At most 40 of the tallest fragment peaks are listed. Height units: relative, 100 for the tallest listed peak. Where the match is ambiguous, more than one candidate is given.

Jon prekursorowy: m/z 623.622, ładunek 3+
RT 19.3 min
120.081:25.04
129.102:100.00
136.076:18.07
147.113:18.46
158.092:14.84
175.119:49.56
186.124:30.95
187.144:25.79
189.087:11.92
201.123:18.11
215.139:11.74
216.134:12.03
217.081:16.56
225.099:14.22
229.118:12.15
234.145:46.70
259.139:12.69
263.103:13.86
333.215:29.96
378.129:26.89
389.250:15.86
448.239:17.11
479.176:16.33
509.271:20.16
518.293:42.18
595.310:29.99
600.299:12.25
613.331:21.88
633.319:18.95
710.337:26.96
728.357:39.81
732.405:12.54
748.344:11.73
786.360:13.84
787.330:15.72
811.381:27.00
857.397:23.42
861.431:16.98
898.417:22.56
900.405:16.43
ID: IGKADDEGNASTDFDVSK (prob. 99%)
Modified residues: none
Elemental formula: C77H121N21O33
Calculated monoisotopic mass: 1867.8436 Da
Protein: Large ribosomal subunit protein uL3 (AA0117_g3073, A0A177D6A5)
Precursor neutral mass: 1867.844 Da
Order taken from the database: I1-D6, E7-G8
Assignments:
147.113	y1+
234.145	y2+
333.215	y3+
448.239	y4+
595.310	y5+
710.337	y6+
811.381	y7+
898.417	y8+
600.299	b6+
786.360	b8+
900.405	b9+
129.102	y1-H2O+
216.134	y2-H2O+
378.129	int. DFD
479.176	int. TDFD
120.081	imm F

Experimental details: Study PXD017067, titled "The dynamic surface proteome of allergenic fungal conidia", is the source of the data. Peptides were produced with trypsin as the protease. Instrument for these spectra: Q Exactive.